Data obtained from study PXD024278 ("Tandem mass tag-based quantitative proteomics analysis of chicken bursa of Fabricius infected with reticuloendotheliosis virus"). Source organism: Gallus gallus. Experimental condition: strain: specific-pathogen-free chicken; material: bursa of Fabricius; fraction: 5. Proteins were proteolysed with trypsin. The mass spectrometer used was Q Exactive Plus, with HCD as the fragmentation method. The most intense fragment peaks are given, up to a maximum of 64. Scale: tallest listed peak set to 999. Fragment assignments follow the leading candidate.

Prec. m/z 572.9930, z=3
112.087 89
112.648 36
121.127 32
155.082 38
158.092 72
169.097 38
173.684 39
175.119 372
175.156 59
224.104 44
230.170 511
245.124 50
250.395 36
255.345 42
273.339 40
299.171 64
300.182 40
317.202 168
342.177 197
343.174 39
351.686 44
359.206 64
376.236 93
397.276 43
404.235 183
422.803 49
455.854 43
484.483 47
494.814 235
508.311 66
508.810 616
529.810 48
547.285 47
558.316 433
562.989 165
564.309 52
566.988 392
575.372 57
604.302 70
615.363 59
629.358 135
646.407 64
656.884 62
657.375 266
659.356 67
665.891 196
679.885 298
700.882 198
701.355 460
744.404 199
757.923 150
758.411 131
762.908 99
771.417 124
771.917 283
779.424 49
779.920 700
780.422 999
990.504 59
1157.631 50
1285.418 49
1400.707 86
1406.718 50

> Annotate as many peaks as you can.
[(175.119, "y(1)+"), (359.206, "y(3)+"), (547.285, "y(5)+"), (604.302, "y(6)+"), (701.355, "y(7)+"), (529.810, "y(8)++"), (657.375, "y(11)++"), (700.882, "y(12)++"), (317.202, "b(1)+"), (404.235, "b(2)+"), (659.356, "b(5)+"), (508.810, "b(6)++"), (629.358, "b(9)++"), (679.885, "b(10)++"), (771.917, "b(12)++"), (158.092, "y(1)-NH3+"), (245.124, "y(2)-NH3+"), (342.177, "y(3)-NH3+"), (376.236, "a(2)+"), (566.988, "p-H2O+++"), (155.082, "PG internal"), (169.097, "PA internal"), (112.087, "R-NH3 immonium"), (230.170, "intact tag")]

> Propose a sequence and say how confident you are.
[TMT6plex]-SSPASK[TMT6plex]PGSTPSR, probability 99%